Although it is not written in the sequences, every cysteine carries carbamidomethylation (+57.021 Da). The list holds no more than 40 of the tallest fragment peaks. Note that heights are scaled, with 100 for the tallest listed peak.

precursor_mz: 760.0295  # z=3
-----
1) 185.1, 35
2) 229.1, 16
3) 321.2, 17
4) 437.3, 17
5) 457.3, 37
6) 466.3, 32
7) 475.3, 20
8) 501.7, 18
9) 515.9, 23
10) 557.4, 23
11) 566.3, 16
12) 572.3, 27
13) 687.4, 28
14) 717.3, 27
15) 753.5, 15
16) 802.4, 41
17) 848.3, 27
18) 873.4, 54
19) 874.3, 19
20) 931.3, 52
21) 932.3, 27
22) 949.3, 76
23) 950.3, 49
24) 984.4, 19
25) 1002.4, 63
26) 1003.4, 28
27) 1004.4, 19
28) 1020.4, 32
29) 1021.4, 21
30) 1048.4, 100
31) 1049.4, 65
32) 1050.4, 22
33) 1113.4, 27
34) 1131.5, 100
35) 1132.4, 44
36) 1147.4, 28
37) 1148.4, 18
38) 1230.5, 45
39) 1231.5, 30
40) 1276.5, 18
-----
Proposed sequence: YR[Label:13C(6)15N(4)]EEEMTVVEEADDDK[Label:13C(6)15N(2)]K[Label:13C(6)15N(2)]R[Label:13C(6)15N(4)] (confidence 99%)
Mods: a heavy SILAC label on R2, a heavy SILAC label on K16, a heavy SILAC label on K17 and a heavy SILAC label on R18 | Formula: C68[13C]24H148N14[15N]12O37S | Precursor mass error: -0.1 ppm | Share of listed intensity explained: 87% | From protein: Beta-catenin-like protein 1 (CTNNBL1, Q8WYA6) | Organism: Homo sapiens | Observed mass: 2277.067 Da | Order not fixed by the main ion series: Y1-E5
What each peak is: y9 1131.5, b8 1048.4, b7 949.3, b8 M+1 1049.4, y8 1002.4, y7 873.4, b7-H2O 931.3, b7 M+1 950.3, y10 1230.5, y9 M+1 1132.4, y6 802.4, y3 457.3, y1 185.1, a8 1020.4, y10 M+1 1231.5, y8 M+1 1003.4, y5 687.4, b9 1147.4, b5 717.3, b6 848.3, y4 572.3, y9-H2O(2+) 557.4, b7(2+) 475.3, y7 M+1 874.3, y8-H2O 984.4, b9 M+1 1148.4, b10 1276.5, y8(2+) 501.7, y2 321.2, y7(2+) 437.3, y3(2+) 229.1, y9(2+) 566.3

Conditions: The sample derives from Homo sapiens. Tandem mass spectra were obtained on Orbitrap Fusion. MS2 resolution: low (0.5 m/z tolerance).